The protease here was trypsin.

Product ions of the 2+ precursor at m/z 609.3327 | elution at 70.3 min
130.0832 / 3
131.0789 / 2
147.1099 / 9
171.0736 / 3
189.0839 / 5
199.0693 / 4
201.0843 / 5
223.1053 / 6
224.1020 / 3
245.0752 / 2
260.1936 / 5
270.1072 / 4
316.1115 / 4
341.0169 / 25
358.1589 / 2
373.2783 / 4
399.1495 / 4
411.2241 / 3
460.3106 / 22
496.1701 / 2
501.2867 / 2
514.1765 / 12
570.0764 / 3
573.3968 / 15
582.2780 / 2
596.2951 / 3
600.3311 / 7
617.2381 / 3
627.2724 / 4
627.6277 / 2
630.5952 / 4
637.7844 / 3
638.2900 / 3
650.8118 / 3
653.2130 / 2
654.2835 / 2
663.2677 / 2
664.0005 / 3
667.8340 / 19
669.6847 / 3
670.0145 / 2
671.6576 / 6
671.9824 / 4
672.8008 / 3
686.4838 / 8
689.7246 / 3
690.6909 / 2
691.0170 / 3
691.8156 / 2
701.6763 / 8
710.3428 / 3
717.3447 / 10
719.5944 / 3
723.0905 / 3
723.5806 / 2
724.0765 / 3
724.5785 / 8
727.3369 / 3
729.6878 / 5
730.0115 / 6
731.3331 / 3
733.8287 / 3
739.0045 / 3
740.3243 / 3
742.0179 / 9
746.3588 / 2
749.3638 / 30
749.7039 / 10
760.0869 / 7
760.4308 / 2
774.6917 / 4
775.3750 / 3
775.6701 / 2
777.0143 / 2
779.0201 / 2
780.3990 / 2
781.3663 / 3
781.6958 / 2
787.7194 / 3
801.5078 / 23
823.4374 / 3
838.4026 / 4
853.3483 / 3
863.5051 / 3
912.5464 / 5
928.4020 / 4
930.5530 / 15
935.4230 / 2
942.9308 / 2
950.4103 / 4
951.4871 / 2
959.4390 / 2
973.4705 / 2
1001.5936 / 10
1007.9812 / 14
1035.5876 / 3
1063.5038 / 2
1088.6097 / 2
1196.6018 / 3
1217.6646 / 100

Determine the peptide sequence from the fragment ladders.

Precursor record: m/z 609.3327 | charge 2+ | neutral mass 1216.651 Da.

y ladder (C-terminus first), start = water + proton (19.018):
y1 147.1099: +128.0921 = K
y2 260.1936: +113.0837 = L/I
y3 373.2783: +113.0847 = L/I
y4 460.3106: +87.0323 = S
y5 573.3968: +113.0862 = L/I
y6 686.4838: +113.0870 = L/I
y7 801.5078: +115.0240 = D
y8 930.5530: +129.0452 = E
y9 1001.5936: +71.0406 = A
y10 1088.6097: +87.0161 = S
The gap from the last y ion to the whole peptide (MH+) is 129.05, which corresponds to E

The match is ESAEDLLSLIK (calculated mass 1216.655 Da). The ladders do not distinguish L from I.

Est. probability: 0.99
Fragment assignments: precursor at 1217.6646 | y7 at 801.5078 | y4 at 460.3106 | y5 at 573.3968 | y8 at 930.5530 | b5-H2O at 514.1765 | y9 at 1001.5936 | y1 at 147.1099 | y6 at 686.4838 | precursor-H2O(2+) at 600.3311 | y2 at 260.1936 | y8-H2O at 912.5464 | a2 at 189.0839 | AED internal at 316.1115 | b4-H2O at 399.1495 | b2-H2O at 199.0693 | b3-H2O at 270.1072 | b6-H2O at 627.2724 | y3 at 373.2783 | EDL internal at 358.1589 | y10 at 1088.6097